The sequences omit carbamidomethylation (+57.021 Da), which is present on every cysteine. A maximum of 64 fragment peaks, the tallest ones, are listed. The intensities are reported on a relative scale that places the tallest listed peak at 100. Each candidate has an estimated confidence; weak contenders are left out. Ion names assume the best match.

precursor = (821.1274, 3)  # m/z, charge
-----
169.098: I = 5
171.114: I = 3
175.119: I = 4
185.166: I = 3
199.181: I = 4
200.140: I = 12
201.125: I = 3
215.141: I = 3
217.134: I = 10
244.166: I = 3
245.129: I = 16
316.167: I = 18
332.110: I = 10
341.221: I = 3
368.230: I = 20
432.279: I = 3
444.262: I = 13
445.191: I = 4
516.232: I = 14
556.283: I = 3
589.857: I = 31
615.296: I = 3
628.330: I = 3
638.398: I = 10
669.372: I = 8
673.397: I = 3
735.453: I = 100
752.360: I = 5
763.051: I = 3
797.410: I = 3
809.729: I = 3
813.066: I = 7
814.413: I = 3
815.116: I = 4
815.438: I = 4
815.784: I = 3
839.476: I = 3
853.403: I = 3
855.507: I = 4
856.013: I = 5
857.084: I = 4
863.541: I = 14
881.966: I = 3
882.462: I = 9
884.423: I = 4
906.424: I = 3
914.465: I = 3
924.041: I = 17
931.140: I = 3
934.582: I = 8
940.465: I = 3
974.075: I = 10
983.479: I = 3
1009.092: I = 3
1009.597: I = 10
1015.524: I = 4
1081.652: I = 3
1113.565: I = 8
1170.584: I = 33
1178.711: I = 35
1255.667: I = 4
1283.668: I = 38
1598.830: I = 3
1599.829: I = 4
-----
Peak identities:
y1 +R: 175.12
y6: 638.40
y7 +P: 735.45
y7^2: 368.23
y8 +K: 863.54
y8^2: 432.28
y9 +A: 934.58
y10 +F: 1081.65
y11 +P: 1178.71
y11^2: 589.86
y16^2: 855.51
y17^2 +H: 924.04
y19^2 +AV: 1009.09
b3 +DTD: 332.11
b4 +I: 445.19
b5 +A: 516.23
b6 +V: 615.30
b7 +H: 752.36
b8 +T: 853.40
b10 +FL: 1113.57
b11 +G: 1170.58
b12 +I: 1283.67
b15 +PFA: 1598.83
a12: 1255.67
p-H2O^3: 815.12
internal AV: 171.11
internal AK: 200.14
internal PF-CO: 217.13
internal PF: 245.13
internal PFA: 316.17
internal PFAK: 444.26
y16^2 M+1: 856.01
b15 M+1: 1599.83
Leading candidate: DTDIAVHTFLGIPFAKPPVGPLR (prob. 0.99)
Modifications: none
Calculated monoisotopic mass: 2460.3529 Da
Mass error: +3.0 ppm
Taxon: Mus musculus
Neutral mass: 2460.360 Da
Stretches of unproven order: D1-D3, F9-L10, P18-L22

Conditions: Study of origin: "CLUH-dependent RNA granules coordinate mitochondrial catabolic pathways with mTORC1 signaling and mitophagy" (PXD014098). Organism(s): Mus musculus. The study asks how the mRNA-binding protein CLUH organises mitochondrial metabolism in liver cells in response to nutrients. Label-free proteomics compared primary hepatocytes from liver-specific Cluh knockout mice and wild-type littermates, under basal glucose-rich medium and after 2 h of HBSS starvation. Recorded for this sample: material: primary hepatocytes; genotype: liver-specific Cluh knockout. The peptides come from proteins digested with trypsin. Data were collected with HCD fragmentation on Q Exactive.